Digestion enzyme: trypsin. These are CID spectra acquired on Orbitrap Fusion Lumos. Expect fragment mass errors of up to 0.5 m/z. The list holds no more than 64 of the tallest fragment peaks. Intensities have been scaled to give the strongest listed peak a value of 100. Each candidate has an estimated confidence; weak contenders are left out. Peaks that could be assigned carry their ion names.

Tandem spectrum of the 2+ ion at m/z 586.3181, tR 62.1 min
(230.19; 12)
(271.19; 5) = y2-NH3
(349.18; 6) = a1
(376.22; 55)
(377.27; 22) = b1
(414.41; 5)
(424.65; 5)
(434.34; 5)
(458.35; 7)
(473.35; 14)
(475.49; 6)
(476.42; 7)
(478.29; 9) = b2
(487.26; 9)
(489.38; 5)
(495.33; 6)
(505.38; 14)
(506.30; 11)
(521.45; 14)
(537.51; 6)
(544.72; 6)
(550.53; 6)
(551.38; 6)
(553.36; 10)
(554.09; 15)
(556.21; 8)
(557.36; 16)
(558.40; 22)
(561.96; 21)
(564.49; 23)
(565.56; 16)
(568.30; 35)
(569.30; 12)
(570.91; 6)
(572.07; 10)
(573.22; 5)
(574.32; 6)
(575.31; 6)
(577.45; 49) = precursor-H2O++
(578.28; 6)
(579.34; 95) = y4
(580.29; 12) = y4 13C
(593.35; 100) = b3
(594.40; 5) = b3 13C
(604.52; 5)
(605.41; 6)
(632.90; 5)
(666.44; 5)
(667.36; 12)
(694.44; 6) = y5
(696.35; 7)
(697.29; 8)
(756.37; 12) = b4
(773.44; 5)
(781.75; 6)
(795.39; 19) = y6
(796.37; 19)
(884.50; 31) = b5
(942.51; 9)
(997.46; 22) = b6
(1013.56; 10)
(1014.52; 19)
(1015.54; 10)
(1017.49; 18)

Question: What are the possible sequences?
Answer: {"(tmt)-FTDYQLR": "99%"}

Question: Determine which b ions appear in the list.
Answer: b1, b2, b3, b4, b5 and b6.

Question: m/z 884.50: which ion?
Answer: m/z 884.50 is identified as b5, representing the first 5 residues (FTDYQ), charge 1+.

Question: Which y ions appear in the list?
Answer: y4, y5 and y6.